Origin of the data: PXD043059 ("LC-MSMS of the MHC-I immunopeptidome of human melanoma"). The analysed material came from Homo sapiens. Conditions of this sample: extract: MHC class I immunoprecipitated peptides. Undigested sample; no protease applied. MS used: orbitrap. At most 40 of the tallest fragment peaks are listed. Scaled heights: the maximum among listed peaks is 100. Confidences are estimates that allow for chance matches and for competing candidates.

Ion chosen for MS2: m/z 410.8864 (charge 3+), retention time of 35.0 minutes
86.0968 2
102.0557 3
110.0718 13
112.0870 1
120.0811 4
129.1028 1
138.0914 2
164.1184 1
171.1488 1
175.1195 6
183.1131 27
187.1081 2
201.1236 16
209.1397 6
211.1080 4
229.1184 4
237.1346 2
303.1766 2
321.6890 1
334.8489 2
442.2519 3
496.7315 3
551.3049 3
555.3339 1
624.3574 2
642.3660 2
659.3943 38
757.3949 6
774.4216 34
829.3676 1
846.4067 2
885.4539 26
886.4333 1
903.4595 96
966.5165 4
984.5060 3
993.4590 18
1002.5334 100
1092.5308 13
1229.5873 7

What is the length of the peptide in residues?
Peptide length = 10 residues.

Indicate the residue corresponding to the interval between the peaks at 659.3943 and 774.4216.
Spacing 115.0273 -> aspartate (D), residue mass 115.0269.

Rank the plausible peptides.
- EVVEDSLRQR (0.99)

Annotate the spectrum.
{"imm L/I": 86.0968, "a1+": 102.0557, "imm R-NH3": 112.0870, "y1+": 175.1195, "a2+": 201.1236, "b2-H2O+": 211.1080, "b2+": 229.1184, "y2+": 303.1766, "y5-NH3++": 321.6890, "y8+++": 334.8489, "y3-NH3+": 442.2519, "y9++": 551.3049, "y4-NH3+": 555.3339, "y5-NH3+": 642.3660, "y5+": 659.3943, "y6-NH3+": 757.3949, "y6+": 774.4216, "y7-H2O+": 885.4539, "y7-NH3+": 886.4333, "y7+": 903.4595, "y8+": 1002.5334}